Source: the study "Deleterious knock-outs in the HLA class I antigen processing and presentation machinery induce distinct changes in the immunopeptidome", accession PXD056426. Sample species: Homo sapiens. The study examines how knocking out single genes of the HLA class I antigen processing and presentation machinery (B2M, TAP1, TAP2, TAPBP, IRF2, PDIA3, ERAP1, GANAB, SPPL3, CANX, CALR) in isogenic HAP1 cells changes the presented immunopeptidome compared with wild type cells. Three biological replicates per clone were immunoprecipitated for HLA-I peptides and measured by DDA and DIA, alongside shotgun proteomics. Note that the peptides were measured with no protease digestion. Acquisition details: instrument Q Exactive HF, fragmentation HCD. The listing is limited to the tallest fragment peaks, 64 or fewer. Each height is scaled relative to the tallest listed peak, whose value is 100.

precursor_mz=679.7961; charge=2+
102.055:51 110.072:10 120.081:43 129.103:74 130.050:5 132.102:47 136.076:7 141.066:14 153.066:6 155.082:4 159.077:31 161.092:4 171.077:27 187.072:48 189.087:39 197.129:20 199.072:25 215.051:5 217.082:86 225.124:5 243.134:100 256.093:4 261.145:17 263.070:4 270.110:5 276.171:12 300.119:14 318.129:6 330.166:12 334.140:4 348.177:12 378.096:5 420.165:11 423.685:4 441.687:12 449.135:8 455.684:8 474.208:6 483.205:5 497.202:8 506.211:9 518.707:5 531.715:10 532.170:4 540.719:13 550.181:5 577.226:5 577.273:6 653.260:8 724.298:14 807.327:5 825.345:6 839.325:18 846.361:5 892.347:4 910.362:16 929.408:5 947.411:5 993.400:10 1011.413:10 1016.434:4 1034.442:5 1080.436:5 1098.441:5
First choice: GEFKDM[Oxidation]DATSEL (very high)
PTMs: oxidation on M6 | Molecular formula: C56H87N13O24S | Calculated monoisotopic mass: 1357.5708 Da | Matched intensity: 75% | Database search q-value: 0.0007 | From protein: ER membrane protein complex subunit 5 (MMGT1, Q8N4V1) | Protein positions: 65-76 | Protein's organism: Homo sapiens | Neutral mass: 1357.578 Da | Order taken from the database: G1-E2, K4-M6
Peaks accounted for:
| m/z | ion |
|---|---|
| 102.055 | immonium E |
| 120.081 | immonium F |
| 132.102 | y1 |
| 159.077 | a2 |
| 161.092 | internal TS-CO |
| 171.077 | internal TS-H2O |
| 187.072 | b2 |
| 189.087 | internal TS |
| 199.072 | internal SE-H2O |
| 217.082 | internal SE |
| 243.134 | y2-H2O |
| 261.145 | y2 |
| 263.070 | internal DM[Oxidation] |
| 276.171 | internal FK |
| 300.119 | internal TSE-H2O |
| 318.129 | internal TSE |
| 330.166 | y3-H2O |
| 334.140 | b3 |
| 348.177 | y3 |
| 378.096 | internal DM[Oxidation]D |
| 420.165 | b7^2 |
| 449.135 | internal DM[Oxidation]DA |
| 455.684 | b8^2 |
| 497.202 | b9-H2O^2 |
| 506.211 | b9^2 |
| 540.719 | b10-H2O^2 |
| 724.298 | b6 |
| 839.325 | b7 |
| 846.361 | b8-CH4SO |
| 892.347 | b8-H2O |
| 910.362 | b8 |
| 947.411 | b9-CH4SO |
| 993.400 | b9-H2O |
| 1011.413 | b9 |
| 1034.442 | b10-CH4SO |
| 1080.436 | b10-H2O |
| 1098.441 | b10 |